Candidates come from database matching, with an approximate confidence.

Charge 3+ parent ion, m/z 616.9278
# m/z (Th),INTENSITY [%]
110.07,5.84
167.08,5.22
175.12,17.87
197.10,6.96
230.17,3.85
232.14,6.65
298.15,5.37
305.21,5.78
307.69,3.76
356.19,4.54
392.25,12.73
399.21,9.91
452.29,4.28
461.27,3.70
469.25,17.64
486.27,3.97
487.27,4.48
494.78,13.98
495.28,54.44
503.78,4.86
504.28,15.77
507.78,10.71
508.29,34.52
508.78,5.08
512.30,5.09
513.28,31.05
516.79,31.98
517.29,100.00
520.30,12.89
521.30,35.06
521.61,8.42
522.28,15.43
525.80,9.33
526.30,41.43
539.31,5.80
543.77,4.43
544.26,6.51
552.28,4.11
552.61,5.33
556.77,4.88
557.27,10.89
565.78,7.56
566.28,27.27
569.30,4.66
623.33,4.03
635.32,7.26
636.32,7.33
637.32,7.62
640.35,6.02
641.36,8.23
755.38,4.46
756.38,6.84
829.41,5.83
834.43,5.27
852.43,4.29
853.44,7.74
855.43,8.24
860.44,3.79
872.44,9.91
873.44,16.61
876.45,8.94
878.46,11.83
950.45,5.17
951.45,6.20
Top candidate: [TMTpro]-SC[Carbamidomethyl]T[Phospho]PS[Phospho]PDQISHR, very high, 99%
Mods: a TMTpro tag on the N-terminus, carbamidomethylation on C2, phosphorylation on T3 and phosphorylation on S5 | Elemental formula: C63[13C]7H116N20[15N]2O30P2S | Precursor mass error: +0.9 ppm | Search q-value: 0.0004 | Protein: Zinc finger CCCH-type antiviral protein 1 (ZC3HAV1, Q7Z2W4) | Position in protein: 271-282 | Protein's organism: Homo sapiens | Measured neutral mass: 1847.762 Da | Order not fixed by the main ion series: T3-S5, S10-H11
Marked peaks: y1 at 175.12, y3 at 399.21, y4 at 512.30, y5 at 640.35, y6 at 755.38, y7 at 852.43, b1 at 392.25, b2 at 552.28, y5-NH3 at 623.33, y7-H2O at 834.43, b3-H3PO4 at 635.32, Imm-H at 110.07, tag ion at 305.21

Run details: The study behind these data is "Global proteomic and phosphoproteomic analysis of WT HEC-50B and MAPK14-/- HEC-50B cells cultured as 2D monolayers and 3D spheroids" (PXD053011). The sample was taken from Homo sapiens. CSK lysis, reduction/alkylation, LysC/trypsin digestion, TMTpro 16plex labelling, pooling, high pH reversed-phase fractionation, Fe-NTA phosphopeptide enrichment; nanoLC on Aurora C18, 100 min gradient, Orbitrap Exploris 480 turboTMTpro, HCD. Peptides were generated by digestion with trypsin. Recorded with HCD fragmentation (instrument: Orbitrap Exploris 480).